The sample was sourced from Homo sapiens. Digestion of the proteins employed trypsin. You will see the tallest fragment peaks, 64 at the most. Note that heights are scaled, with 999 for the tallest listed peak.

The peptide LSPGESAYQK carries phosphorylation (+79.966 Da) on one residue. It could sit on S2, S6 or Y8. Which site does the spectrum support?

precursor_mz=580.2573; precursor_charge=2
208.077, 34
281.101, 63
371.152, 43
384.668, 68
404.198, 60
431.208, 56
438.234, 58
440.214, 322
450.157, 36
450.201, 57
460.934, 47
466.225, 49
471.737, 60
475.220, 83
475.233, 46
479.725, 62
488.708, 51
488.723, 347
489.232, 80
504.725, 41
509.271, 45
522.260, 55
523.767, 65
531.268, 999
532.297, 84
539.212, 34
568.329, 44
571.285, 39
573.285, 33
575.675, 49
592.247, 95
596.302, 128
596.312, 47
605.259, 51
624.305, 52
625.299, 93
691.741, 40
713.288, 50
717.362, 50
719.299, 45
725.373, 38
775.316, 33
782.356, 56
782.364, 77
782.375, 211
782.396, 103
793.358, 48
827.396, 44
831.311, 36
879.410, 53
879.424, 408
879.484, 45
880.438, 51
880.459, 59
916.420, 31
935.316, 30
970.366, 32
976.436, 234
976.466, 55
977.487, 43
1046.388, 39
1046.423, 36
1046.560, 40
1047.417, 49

It sits on S2: LS[Phospho]PGESAYQK. Fits S2, not S6: y8^2 at 440.214, y5 at 596.302 and y8 at 879.424. Compatible with y8^2 at 440.214, y5 at 596.302 and y8 at 879.424: S2. Not compatible: Y8.

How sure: 99%
Peak assignments: y3 438.234, y4 509.271, y5 596.302, y7 782.364, y8 879.424, y8^2 440.214, y9 1046.423, y8-H2O^2 431.208, b5-H3PO4 466.225, b7-H3PO4 624.305, prec-H3PO4^2 531.268, internal-SAYQ 450.201, internal-PGESAY 605.259